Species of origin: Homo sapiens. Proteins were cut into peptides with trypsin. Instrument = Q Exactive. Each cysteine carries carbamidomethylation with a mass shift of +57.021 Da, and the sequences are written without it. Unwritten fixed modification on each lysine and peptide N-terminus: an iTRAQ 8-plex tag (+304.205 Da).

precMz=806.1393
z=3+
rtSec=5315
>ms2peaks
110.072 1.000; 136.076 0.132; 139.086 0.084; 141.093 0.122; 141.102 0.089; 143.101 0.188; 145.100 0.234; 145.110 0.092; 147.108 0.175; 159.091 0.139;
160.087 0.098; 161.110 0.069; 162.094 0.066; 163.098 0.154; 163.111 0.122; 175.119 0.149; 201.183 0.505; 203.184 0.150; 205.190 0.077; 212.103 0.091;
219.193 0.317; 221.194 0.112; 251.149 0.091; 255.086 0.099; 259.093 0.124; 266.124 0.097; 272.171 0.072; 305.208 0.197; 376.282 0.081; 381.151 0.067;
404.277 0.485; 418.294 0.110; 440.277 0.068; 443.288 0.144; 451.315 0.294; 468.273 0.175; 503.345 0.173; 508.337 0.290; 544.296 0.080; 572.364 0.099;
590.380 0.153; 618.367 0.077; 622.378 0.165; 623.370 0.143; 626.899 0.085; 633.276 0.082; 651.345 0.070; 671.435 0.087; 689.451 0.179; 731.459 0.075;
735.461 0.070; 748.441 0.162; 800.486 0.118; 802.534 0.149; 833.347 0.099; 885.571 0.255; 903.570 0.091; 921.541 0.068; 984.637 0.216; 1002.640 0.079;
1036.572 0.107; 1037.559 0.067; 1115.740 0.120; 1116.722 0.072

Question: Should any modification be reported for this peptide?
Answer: No, none.

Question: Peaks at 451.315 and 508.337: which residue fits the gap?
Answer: Measured gap 57.022 versus residue mass 57.021: a match to glycine (G).

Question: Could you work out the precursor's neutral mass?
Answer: 2415.396 Da, calculated as (m/z − 1.00728) × 3.

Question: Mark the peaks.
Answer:
- y(1) +K, 451.315
- y(2) +G, 508.337
- y(3) +N, 622.378
- y(4) +L, 735.461
- y(5) +W, 921.541
- y(6) +D, 1036.572
- y(8)++ +HQ, 651.345
- b(1) +V, 404.277
- b(2) +V, 503.345
- b(3) +S, 590.380
- b(4) +V, 689.451
- b(5) +L, 802.534
- b(6) +T, 903.570
- b(7) +V, 1002.640
- b(8) +L, 1115.740
- b(9)++ +H, 626.899
- b(11)++ +QD, 748.441
- b(3)-H2O, 572.364
- b(4)-H2O, 671.435
- b(6)-H2O, 885.571
- b(7)-H2O, 984.637
- a(1), 376.282
- internal LH, 251.149
- internal HQ, 266.124
- internal HQD, 381.151
- imm(H), 110.072
- imm(W), 159.091
- intact tag, 305.208

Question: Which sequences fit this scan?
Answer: VVSVLTVLHQDWLNGK
Est. probability: 99%
Also possible: none found

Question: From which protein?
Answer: Immunoglobulin gamma-1 heavy chain (P0DOX5), residues 304 to 319; it is shared, with other genes numbering 3.